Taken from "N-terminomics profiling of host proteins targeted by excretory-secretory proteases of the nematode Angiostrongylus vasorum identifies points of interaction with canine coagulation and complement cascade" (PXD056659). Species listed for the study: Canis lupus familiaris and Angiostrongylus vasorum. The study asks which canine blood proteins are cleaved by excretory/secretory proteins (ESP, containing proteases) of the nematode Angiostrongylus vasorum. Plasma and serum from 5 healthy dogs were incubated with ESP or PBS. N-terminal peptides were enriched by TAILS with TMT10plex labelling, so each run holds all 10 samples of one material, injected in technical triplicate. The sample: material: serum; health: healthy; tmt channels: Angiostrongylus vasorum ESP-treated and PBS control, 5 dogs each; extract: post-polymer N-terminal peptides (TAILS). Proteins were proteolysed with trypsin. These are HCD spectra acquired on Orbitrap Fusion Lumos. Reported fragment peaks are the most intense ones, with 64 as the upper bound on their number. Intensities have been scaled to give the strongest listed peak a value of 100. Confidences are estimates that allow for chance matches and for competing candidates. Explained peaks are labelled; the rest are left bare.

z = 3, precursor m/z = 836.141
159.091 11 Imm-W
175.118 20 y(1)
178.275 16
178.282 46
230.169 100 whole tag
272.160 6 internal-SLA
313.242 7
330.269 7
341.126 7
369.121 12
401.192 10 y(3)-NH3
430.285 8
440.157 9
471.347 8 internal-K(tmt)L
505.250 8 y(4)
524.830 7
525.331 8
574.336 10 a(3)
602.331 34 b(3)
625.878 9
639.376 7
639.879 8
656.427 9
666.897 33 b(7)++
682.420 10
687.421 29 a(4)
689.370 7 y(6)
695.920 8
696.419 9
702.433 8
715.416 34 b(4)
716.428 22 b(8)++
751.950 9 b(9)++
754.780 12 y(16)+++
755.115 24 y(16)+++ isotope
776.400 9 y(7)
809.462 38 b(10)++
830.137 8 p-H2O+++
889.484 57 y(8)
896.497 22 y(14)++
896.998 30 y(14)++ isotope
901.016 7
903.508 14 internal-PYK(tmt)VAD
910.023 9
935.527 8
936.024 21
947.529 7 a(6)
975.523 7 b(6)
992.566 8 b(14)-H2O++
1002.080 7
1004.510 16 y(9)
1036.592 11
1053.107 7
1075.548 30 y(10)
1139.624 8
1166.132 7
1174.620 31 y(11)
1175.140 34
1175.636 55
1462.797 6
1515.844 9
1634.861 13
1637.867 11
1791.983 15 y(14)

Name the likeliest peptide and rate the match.
(ac)-SDK(tmt)LPYK(tmt)VADISLASWGR (very strong)